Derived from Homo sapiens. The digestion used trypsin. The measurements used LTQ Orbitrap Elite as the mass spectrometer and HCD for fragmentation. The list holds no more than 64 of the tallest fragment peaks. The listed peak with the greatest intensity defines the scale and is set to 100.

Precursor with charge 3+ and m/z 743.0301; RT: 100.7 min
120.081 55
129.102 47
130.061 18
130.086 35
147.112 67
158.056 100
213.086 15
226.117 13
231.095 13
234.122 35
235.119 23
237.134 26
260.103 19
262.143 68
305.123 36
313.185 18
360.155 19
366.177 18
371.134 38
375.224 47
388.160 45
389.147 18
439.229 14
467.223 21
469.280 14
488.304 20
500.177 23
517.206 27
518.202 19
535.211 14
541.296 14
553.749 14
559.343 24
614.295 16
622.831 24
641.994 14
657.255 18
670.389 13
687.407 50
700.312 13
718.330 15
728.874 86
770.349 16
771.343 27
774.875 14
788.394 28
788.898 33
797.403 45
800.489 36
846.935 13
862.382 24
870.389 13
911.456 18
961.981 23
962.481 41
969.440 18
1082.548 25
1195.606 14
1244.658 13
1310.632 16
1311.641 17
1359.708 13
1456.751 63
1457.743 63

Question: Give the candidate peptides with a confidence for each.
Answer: [Carbamyl]-NFTEVHPDYGSHIQALLDK
Estimated confidence: 90%

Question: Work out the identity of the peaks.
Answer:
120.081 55 imm(F)
129.102 47 y1-H2O
130.061 18 a1
130.086 35 y1-NH3
147.112 67 y1
158.056 100 b1
213.086 15 int. PD
226.117 13 n/a
231.095 13 int. TE
234.122 35 n/a
235.119 23 int. HP
237.134 26 int. VH
260.103 19 n/a
262.143 68 y2
305.123 36 b2
313.185 18 int. IQA
360.155 19 n/a
366.177 18 int. EVH
371.134 38 n/a
375.224 47 y3
388.160 45 b3-H2O
389.147 18 b3-NH3
439.229 14 n/a
467.223 21 int. TEVH
469.280 14 y8++
488.304 20 y4
500.177 23 n/a
517.206 27 b4-H2O
518.202 19 n/a
535.211 14 b4
541.296 14 y10++
553.749 14 n/a
559.343 24 y5
614.295 16 n/a
622.831 24 y11++
641.994 14 n/a
657.255 18 n/a
670.389 13 n/a
687.407 50 y6
700.312 13 n/a
718.330 15 n/a
728.874 86 y13++
770.349 16 n/a
771.343 27 b6
774.875 14 n/a
788.394 28 y14-H2O++
788.898 33 y14-NH3++
797.403 45 y14++
800.489 36 y7
846.935 13 y15++
862.382 24 n/a
870.389 13 b15++
911.456 18 y16++
961.981 23 y17++
962.481 41 y17++ isotope
969.440 18 n/a
1082.548 25 n/a
1195.606 14 n/a
1244.658 13 y11
1310.632 16 n/a
1311.641 17 n/a
1359.708 13 y12
1456.751 63 y13
1457.743 63 y13 isotope

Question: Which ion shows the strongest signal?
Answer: mz=158.056; ion=b1; description=the first residue (N), charge 1+

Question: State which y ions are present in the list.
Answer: y1, y2, y3, y4, y5, y6, y7, y8, y10, y11, y12, y13, y14, y15, y16 and y17.

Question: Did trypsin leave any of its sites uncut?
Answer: No site was missed.